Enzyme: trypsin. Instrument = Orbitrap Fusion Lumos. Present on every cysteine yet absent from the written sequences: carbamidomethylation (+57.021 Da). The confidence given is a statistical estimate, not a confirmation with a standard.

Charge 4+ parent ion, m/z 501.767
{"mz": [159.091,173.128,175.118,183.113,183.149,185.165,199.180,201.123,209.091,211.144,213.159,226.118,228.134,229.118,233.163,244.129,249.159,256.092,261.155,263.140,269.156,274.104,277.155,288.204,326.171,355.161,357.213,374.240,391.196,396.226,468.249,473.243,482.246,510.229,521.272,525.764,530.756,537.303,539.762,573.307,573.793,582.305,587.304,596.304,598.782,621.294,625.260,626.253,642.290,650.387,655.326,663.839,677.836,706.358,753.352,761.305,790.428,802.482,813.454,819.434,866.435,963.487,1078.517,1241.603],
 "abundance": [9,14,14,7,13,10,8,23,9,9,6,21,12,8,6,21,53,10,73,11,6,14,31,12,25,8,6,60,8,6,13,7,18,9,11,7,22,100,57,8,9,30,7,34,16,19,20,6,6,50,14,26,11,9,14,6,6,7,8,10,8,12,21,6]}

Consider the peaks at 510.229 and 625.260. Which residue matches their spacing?
The observed gap, 115.031, agrees with the residue mass of aspartate (D), 115.027.

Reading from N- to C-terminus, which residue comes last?
K (lysine).

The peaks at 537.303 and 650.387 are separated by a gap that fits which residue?
The peaks are 113.084 apart, matching leucine or isoleucine (L/I) with residue mass 113.084.

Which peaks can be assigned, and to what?
261.155 -> y2; 374.240 -> y3; 537.303 -> y4; 269.156 -> y4(2+); 650.387 -> y5; 813.454 -> y6; 274.104 -> b3; 510.229 -> b5; 625.260 -> b6; 753.352 -> b7; 963.487 -> b9; 482.246 -> b9(2+); 1078.517 -> b10; 539.762 -> b10(2+); 596.304 -> b11(2+); 677.836 -> b12(2+); 244.129 -> y2-NH3; 357.213 -> y3-NH3; 256.092 -> b3-H2O; 355.161 -> b4-H2O; 473.243 -> b9-H2O(2+); 530.756 -> b10-H2O(2+); 587.304 -> b11-H2O(2+); 173.128 -> int(TV-CO); 183.113 -> int(TV-H2O); 183.149 -> int(PL-CO); 201.123 -> int(TV); 211.144 -> int(PL); 228.134 -> int(LN); 229.118 -> int(LD); 249.159 -> int(IY-CO); 277.155 -> int(IY); 326.171 -> int(PLD); 391.196 -> int(YLN)

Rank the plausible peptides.
DGTVHDKPLDIYLYLNK
ID confidence: 0.99
Lower-ranked matches: none